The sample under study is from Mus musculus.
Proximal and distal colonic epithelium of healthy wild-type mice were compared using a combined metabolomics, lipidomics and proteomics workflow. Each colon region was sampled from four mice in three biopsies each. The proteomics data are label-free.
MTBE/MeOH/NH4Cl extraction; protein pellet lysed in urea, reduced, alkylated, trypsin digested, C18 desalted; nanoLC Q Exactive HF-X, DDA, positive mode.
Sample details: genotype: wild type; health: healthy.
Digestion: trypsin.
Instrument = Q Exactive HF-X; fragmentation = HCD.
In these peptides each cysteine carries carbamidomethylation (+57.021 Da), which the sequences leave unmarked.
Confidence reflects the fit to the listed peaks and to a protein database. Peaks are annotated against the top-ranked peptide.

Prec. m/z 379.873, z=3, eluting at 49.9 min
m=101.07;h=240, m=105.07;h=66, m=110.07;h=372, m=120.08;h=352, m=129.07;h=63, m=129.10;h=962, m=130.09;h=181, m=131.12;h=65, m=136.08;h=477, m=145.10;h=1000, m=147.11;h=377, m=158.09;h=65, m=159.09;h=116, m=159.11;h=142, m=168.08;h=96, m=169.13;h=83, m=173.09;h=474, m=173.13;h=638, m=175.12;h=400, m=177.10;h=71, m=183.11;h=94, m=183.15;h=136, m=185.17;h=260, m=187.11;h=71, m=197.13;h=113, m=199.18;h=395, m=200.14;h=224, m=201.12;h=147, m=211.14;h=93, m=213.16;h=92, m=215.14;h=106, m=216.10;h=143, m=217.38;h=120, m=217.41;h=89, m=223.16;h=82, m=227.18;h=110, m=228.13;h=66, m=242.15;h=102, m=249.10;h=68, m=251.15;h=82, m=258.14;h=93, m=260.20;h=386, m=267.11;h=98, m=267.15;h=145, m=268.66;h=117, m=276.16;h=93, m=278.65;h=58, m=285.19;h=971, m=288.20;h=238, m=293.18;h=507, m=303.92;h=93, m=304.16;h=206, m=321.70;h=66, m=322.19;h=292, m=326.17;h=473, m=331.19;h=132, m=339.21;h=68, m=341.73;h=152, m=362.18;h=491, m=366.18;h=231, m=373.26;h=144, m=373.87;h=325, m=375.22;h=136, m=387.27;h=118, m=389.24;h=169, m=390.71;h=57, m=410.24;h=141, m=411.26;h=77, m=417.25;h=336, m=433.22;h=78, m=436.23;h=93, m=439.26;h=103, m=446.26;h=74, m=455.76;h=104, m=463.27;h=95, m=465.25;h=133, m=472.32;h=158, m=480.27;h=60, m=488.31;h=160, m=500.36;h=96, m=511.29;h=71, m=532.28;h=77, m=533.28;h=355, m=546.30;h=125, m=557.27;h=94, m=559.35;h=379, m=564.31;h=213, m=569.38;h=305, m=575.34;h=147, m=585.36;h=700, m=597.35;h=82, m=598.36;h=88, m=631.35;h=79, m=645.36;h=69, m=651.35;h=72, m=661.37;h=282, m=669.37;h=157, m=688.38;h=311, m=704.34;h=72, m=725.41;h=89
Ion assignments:
101.07: a1
120.08: imm F
136.08: imm Y
158.09: a2
168.08: b2-H2O
175.12: y1
278.65: b5-H2O(2+)
304.16: y2
331.19: y5(2+)
373.87: parent-H2O(3+)
417.25: y3
546.30: y4-H2O
557.27: b5-NH3
564.31: y4
661.37: y5
704.34: b6-NH3
Sequences that fit: {"QGYKPFLER": "99%"}
Formula: C53H80N14O14; From protein: Unconventional myosin-Ia (Myo1a, O88329); Location: 629-637; Organism: Mus musculus; Precursor neutral mass: 1136.597 Da